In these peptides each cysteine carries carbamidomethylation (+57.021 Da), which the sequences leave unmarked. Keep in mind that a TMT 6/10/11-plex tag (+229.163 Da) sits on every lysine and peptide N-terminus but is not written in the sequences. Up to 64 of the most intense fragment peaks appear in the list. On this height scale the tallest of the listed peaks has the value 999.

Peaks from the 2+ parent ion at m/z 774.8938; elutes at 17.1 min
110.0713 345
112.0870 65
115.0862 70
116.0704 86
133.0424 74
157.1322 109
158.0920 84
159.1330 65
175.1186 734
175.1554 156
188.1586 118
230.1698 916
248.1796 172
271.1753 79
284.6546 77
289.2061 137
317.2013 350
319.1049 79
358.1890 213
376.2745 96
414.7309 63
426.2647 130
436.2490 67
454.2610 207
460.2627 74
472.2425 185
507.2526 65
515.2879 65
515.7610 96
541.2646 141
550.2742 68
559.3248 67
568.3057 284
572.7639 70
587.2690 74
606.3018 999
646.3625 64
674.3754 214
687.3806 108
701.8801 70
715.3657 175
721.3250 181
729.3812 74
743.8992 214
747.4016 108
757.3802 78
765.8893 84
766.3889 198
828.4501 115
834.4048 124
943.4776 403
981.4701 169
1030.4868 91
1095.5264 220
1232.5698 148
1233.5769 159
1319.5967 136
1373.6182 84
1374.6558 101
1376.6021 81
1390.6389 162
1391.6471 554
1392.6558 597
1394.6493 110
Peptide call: SHNFLDSCALR (confidence 99%)
PTMs: only the fixed ones; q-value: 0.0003
Matched peaks:
ion	m/z
H immonium	110.07
R-NH3 immonium	112.09
C(cam) immonium	133.04
y1-NH3	158.09
y1	175.12
tag ion	230.17
y2-NH3	271.18
a1	289.21
b1	317.20
internal-SCA	319.10
b5++	414.73
a2	426.26
b2-H2O	436.25
b2	454.26
b6++	472.24
b7-NH3++	507.25
b7++	515.76
b3	568.31
b8-NH3++	587.27
y5	606.30
b4	715.37
y6	721.33
p-H2O++	765.89
p-NH3++	766.39
b5	828.45
y7	834.40
b6	943.48
y8	981.47
y9	1095.53
y10	1232.57
y10 M+1	1233.58
b10	1374.66

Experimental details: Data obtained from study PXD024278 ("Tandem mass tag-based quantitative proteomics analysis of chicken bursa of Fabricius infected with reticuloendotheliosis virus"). Source organism: Gallus gallus. Sample conditions: strain: specific-pathogen-free chicken; material: bursa of Fabricius; fraction: 5. Proteolysis: trypsin. Spectra from Q Exactive Plus, fragmentation method HCD.